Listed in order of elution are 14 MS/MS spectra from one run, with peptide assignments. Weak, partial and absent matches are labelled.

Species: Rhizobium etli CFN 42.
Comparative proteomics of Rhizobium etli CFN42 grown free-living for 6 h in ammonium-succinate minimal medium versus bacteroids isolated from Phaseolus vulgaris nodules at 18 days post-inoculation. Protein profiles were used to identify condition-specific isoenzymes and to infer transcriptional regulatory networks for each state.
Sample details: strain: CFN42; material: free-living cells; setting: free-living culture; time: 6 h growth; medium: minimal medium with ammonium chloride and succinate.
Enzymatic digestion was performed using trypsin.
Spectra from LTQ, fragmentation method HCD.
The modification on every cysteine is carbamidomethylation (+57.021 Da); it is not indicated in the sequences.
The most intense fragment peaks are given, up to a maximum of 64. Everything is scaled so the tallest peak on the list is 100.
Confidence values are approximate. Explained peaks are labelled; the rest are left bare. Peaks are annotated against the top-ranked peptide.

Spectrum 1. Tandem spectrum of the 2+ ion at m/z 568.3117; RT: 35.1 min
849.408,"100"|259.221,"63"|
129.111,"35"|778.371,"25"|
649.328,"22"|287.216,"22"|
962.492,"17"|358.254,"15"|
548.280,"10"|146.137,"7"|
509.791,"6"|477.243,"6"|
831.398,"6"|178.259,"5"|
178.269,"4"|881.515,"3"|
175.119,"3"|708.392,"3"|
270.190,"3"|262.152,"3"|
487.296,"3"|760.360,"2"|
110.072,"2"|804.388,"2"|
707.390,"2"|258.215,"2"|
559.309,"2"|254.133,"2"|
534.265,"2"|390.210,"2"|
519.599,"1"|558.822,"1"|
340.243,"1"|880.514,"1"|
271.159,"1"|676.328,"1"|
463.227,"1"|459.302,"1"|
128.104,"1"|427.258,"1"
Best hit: unidentified

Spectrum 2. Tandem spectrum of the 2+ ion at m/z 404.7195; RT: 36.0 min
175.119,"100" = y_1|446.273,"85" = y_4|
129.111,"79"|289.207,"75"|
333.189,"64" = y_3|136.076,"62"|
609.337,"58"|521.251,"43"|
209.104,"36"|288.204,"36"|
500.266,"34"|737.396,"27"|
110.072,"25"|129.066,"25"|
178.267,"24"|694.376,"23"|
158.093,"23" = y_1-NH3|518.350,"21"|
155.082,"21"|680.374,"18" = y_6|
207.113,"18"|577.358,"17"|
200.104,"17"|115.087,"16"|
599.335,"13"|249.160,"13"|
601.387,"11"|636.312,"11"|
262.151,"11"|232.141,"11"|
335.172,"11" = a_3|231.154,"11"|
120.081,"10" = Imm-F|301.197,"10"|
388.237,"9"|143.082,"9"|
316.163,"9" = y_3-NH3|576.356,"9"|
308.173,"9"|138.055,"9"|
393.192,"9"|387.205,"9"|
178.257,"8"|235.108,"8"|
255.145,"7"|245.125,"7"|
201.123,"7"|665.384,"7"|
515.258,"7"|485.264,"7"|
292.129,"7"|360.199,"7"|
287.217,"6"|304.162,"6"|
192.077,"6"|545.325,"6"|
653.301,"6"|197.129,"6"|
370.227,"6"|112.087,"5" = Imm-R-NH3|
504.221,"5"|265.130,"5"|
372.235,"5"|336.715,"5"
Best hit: QFSLSAR
Estimated confidence: favoured
Alternatives: none

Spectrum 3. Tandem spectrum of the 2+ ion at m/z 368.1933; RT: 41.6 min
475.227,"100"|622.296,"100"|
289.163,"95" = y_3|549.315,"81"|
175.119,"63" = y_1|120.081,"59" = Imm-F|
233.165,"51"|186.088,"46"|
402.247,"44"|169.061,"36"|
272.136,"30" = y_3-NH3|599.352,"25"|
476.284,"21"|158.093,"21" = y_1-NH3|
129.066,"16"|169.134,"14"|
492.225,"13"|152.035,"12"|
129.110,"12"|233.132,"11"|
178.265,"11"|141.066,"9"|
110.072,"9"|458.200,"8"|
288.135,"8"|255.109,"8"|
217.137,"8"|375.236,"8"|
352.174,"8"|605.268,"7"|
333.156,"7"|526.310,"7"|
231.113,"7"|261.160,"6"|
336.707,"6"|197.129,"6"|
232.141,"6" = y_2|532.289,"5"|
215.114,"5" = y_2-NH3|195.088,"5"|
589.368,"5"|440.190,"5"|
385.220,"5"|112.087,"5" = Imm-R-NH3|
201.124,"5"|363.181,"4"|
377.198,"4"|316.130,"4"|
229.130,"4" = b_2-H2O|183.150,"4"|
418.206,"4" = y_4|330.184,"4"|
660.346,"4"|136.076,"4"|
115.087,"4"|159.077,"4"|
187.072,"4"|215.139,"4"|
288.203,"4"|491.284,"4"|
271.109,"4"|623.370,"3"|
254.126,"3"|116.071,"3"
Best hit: FVAEGGR
Estimated confidence: uncertain
Alternatives: none

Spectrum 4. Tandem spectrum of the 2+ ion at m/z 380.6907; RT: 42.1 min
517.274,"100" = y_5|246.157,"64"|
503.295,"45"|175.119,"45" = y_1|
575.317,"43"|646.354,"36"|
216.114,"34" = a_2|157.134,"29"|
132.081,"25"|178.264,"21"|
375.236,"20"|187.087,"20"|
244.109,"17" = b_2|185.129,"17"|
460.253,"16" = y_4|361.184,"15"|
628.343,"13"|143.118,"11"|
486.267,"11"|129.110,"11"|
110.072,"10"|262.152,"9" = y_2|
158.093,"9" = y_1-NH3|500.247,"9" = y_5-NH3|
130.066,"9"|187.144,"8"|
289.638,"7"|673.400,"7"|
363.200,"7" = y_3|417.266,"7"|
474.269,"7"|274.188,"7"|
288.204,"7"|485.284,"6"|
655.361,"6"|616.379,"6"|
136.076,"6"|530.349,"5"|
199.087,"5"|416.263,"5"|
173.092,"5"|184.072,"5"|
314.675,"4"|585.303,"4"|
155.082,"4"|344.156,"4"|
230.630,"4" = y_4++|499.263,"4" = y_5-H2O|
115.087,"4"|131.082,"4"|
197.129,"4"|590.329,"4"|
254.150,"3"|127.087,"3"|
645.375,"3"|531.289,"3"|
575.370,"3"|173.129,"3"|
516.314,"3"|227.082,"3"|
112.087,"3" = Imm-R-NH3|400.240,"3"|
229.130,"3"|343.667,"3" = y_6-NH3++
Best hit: GWGPTSR
Estimated confidence: probable
Alternatives: none
Precursor error: +0.6 ppm
Bonds covered: 5 of 6
Protein match: Probable oxidoreductase protein (RHE_CH03117, Q2K5K3)

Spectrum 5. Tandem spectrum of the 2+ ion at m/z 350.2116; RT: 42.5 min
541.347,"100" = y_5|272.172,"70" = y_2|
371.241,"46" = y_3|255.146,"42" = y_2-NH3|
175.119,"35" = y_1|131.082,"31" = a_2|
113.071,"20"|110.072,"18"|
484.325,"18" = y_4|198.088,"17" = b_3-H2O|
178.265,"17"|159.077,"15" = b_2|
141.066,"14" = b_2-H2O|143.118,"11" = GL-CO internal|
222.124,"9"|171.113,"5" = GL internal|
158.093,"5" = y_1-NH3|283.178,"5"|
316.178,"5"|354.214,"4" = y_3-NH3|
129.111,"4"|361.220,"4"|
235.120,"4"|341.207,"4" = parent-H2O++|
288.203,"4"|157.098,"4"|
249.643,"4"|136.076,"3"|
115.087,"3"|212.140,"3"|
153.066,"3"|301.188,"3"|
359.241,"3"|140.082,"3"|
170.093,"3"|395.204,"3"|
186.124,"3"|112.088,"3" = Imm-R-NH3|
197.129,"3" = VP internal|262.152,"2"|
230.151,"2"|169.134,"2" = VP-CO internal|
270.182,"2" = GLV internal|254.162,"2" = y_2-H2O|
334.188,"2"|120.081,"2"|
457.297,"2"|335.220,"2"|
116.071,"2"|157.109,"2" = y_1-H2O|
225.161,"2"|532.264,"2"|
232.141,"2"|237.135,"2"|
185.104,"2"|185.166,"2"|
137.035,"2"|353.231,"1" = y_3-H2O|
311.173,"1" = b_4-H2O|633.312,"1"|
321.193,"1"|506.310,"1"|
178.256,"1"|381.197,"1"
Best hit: GTGLVPR
Estimated confidence: probable
Alternatives: none
Precursor error: +1.6 ppm
Bonds covered: 5 of 6
Protein match: Transglutaminase-like domain-containing protein (RHE_CH00781, Q2KC41)

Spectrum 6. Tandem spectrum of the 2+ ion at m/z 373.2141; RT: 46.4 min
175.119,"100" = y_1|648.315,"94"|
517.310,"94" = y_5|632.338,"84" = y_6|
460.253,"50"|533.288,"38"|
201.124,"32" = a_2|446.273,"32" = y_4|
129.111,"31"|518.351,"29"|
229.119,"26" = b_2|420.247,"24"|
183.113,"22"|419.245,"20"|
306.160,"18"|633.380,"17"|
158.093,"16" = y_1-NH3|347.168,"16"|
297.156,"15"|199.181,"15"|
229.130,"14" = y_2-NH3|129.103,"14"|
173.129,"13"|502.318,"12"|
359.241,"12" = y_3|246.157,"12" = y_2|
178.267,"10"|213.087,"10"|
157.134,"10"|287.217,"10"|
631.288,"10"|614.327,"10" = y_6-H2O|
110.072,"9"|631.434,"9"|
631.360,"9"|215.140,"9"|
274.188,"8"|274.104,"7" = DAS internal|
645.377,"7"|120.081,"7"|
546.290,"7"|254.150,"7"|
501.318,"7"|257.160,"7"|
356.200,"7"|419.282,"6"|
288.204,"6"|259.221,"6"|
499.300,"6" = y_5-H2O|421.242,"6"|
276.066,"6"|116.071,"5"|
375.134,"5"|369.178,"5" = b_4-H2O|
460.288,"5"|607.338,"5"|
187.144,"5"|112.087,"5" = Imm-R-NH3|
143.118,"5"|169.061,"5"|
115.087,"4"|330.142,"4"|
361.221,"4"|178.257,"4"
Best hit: LDASIAR
Estimated confidence: probable
Alternatives: LDASLAR (outside chance)
Precursor error: +0.9 ppm
Bonds covered: 6 of 6

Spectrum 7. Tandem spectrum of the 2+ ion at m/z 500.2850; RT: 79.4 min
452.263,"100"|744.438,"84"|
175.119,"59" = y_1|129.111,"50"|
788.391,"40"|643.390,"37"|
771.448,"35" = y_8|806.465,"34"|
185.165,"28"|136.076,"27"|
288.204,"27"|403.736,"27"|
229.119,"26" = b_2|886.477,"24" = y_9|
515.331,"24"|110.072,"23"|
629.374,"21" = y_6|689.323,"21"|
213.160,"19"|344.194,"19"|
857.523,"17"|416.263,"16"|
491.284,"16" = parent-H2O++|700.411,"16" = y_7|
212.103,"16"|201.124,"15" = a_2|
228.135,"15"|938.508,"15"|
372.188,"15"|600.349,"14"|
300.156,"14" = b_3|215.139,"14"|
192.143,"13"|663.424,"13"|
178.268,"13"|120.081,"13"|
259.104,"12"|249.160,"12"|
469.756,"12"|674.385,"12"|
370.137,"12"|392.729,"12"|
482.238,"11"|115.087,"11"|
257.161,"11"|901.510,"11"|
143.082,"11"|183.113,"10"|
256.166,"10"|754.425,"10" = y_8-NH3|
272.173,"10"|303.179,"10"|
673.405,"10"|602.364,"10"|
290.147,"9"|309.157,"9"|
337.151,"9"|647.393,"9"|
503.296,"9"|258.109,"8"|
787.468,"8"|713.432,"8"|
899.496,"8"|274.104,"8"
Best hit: IDAAGNLIGR
Estimated confidence: favoured
Alternatives: none
Apparently also in the isolation window: AAITQVLQR, 2+, precursor 500.30. Ions: b_2 143.082, b_3 256.166, y_2 303.179, y_3 416.263, y_4 515.331, y_5 643.390, y_6 744.438, y_7 857.523

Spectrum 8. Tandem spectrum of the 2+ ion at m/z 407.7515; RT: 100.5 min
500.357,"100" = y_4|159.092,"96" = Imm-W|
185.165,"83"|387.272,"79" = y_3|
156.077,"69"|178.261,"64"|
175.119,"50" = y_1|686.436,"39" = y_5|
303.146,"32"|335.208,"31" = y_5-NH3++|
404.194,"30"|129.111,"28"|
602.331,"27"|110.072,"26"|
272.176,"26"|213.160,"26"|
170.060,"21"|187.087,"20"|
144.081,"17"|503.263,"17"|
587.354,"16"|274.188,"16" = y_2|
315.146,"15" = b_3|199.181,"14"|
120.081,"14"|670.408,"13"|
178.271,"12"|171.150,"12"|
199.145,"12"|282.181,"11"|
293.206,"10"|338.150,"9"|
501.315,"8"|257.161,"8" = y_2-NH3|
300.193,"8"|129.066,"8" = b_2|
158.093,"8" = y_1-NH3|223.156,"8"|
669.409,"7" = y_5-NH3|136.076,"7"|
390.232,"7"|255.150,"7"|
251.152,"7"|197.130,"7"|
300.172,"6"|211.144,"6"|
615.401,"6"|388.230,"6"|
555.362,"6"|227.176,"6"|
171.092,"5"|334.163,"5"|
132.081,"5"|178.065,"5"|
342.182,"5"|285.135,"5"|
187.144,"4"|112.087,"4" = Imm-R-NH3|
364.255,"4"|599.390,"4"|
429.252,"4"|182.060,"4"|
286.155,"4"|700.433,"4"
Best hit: GAWIIVR
Estimated confidence: probable
Alternatives: none
Precursor error: +2.9 ppm
Bonds covered: 5 of 6
Protein match: Large ribosomal subunit protein uL3 (rplC, Q2K9L6)

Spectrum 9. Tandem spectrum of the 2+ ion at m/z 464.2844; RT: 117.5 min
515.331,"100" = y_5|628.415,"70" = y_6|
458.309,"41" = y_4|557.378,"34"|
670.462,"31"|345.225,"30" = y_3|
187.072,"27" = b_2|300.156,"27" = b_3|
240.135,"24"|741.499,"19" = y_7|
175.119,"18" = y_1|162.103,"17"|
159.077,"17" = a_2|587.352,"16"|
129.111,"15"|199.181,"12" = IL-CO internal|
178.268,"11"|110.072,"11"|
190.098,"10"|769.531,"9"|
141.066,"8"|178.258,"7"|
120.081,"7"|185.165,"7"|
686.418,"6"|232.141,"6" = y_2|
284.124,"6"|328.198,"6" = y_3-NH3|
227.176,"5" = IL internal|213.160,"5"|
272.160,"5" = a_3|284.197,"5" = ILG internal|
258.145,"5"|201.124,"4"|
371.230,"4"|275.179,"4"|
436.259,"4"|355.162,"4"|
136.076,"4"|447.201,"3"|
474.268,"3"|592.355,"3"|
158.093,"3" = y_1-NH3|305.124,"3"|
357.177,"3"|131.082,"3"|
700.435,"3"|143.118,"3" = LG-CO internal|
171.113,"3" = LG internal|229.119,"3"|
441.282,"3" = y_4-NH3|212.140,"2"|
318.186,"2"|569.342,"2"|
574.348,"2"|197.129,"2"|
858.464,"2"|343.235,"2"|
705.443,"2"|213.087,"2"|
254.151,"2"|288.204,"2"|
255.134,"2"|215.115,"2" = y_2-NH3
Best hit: GEILGIIGR
Estimated confidence: secure
Alternatives: none
Precursor error: -0.7 ppm
Bonds covered: 7 of 8
Protein match: Methionine import ATP-binding protein MetN (metN, Q2K284)
Apparently also in the isolation window: GTVLVLGLR, 2+, precursor 464.30. Ions: b_3 258.145, y_2 288.204, b_4 371.230, y_5 557.378, y_6 670.462, y_7 769.531

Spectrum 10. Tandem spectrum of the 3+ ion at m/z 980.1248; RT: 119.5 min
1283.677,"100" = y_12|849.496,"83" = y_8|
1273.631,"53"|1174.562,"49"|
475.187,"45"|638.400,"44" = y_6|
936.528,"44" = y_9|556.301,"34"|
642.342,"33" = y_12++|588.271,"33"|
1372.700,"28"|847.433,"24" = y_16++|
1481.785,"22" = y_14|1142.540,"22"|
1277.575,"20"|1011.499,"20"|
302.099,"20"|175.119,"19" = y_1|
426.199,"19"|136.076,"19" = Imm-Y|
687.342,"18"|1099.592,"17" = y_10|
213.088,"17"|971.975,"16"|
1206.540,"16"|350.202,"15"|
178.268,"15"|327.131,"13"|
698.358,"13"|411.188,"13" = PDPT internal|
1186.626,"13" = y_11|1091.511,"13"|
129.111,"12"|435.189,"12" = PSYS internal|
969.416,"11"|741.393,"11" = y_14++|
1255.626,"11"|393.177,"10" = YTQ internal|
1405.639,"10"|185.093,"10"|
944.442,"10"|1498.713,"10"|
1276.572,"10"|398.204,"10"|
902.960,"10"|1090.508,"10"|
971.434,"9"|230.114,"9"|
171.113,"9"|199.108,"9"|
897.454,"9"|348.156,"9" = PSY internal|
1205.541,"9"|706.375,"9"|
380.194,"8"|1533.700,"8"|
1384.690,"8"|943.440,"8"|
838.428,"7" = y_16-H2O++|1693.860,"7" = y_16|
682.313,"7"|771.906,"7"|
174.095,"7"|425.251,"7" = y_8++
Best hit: GDYNNSTTYTQPDPTPSYSPNPGPVIR
Estimated confidence: probable
Alternatives: none
Precursor error: +3.7 ppm
Bonds covered: 9 of 26
Protein match: Peptidoglycan binding-like domain-containing protein (RHE_PA00005, Q2K297)

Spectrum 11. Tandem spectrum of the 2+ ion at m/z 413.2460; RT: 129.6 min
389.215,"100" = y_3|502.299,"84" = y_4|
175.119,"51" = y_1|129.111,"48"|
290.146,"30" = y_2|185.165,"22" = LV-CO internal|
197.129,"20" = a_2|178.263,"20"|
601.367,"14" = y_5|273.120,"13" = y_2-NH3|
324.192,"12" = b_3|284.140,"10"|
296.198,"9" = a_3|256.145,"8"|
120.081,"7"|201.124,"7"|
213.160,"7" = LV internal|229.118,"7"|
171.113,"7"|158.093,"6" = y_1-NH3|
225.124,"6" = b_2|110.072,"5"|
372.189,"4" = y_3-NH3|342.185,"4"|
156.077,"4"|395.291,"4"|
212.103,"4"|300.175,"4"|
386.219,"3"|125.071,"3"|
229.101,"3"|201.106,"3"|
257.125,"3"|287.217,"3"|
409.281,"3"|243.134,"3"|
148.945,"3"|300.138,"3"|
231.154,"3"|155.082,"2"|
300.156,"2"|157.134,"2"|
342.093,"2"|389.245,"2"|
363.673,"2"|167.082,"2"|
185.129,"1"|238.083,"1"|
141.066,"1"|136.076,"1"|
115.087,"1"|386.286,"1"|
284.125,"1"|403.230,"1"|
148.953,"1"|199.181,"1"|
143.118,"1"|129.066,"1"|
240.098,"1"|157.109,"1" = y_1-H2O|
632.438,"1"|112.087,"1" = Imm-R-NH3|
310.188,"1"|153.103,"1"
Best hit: [Gln->pyro-Glu]-QLVIVDR
Estimated confidence: probable
Alternatives: none
Precursor error: +2.2 ppm
Bonds covered: 5 of 6
Protein match: Large ribosomal subunit protein uL2 (rplB, Q2K9L3)

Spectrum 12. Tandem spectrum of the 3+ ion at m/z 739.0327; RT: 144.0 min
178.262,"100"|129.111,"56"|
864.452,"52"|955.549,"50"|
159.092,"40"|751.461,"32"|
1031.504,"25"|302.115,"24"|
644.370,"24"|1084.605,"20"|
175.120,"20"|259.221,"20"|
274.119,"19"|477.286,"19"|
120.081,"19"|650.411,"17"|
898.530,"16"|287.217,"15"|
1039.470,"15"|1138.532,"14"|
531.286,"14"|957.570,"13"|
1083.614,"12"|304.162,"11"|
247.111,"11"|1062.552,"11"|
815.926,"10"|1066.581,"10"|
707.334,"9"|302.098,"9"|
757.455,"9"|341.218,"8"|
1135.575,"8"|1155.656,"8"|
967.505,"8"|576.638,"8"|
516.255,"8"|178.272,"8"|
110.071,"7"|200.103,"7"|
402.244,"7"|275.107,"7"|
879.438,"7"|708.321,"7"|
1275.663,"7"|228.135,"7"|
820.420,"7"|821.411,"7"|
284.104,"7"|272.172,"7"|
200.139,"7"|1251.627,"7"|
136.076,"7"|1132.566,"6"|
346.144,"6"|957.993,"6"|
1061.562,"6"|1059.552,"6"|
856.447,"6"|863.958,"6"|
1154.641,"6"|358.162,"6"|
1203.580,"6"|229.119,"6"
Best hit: no peptide assigned

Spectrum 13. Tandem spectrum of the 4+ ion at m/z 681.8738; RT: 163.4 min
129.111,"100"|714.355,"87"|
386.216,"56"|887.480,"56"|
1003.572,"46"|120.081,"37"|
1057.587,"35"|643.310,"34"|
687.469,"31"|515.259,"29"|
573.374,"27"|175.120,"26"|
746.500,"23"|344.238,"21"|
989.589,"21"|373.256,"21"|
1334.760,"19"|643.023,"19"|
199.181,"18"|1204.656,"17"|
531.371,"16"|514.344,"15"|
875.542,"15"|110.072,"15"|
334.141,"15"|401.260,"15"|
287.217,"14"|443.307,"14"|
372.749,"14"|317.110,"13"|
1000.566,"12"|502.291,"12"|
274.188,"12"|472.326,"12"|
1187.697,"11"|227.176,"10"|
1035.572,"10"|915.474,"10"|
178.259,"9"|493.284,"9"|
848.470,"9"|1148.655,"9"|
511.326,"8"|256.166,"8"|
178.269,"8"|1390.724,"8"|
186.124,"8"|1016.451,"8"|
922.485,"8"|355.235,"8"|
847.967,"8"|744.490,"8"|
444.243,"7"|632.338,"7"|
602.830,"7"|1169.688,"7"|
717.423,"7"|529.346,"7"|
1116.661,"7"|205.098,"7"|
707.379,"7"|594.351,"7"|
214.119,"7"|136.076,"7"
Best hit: none found

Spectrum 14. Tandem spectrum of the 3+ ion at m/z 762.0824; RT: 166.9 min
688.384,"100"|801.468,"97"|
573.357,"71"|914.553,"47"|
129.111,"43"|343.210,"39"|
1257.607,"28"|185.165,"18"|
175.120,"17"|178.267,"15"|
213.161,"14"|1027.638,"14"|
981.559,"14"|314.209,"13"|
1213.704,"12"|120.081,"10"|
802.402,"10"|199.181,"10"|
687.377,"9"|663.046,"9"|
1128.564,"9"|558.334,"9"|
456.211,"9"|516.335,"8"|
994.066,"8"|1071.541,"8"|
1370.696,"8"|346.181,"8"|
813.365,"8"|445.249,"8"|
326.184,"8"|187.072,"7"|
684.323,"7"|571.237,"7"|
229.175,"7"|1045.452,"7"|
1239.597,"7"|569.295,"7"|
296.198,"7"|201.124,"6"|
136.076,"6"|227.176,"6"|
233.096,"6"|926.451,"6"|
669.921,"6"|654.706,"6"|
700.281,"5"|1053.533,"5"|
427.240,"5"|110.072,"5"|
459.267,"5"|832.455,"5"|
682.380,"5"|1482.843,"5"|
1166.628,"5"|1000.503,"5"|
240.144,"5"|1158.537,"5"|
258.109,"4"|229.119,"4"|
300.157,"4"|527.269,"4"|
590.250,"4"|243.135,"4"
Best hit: no peptide assigned